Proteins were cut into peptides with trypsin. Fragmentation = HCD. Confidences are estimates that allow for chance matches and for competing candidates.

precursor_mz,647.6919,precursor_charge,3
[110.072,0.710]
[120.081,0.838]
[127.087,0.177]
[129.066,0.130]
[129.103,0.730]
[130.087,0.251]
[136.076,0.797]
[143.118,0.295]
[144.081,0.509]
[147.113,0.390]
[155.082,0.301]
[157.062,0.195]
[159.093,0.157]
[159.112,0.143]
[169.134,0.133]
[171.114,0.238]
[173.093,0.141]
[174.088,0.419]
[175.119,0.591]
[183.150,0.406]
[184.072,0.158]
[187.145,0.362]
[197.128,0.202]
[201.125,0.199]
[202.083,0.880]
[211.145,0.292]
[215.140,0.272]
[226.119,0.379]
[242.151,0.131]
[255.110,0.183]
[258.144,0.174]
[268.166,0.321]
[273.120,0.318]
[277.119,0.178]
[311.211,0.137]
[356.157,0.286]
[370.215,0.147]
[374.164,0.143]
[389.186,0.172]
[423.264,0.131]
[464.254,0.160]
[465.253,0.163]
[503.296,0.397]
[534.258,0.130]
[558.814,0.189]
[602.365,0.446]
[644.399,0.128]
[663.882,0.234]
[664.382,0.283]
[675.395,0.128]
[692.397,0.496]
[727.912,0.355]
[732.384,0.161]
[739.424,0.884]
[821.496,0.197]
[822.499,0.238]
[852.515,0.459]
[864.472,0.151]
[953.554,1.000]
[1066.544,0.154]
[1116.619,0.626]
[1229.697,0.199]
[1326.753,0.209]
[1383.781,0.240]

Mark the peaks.
110.072 imm. H; 127.087 internal GP-CO; 129.066 internal AG; 136.076 imm. Y; 155.082 internal GP; 173.093 internal AT; 174.088 a2; 175.119 y1; 183.150 internal PL-CO; 184.072 b2-H2O; 187.145 internal TL-CO; 197.128 internal TL-H2O; 202.083 b2; 211.145 internal PL; 215.140 internal TL; 226.119 internal AGP; 242.151 internal QI; 255.110 b3-H2O; 268.166 internal GPL; 273.120 b3; 356.157 b4-H2O; 370.215 y6^2; 374.164 b4; 503.296 y4; 558.814 y9^2; 602.365 y5; 663.882 y11^2; 664.382 y11^2 iso1; 692.397 y12^2; 727.912 y13^2; 739.424 y6; 852.515 y7; 953.554 y8; 1116.619 y9; 1229.697 y10; 1326.753 y11; 1383.781 y12

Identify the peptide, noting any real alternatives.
{"NSATLAGPLYTLHVSQIR": "high, 99%"}

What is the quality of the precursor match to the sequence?
Expected m/z 647.6899; deviation +3.0 ppm.

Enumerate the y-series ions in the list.
y1, y4, y5, y6, y7, y8, y9, y10, y11, y12 and y13.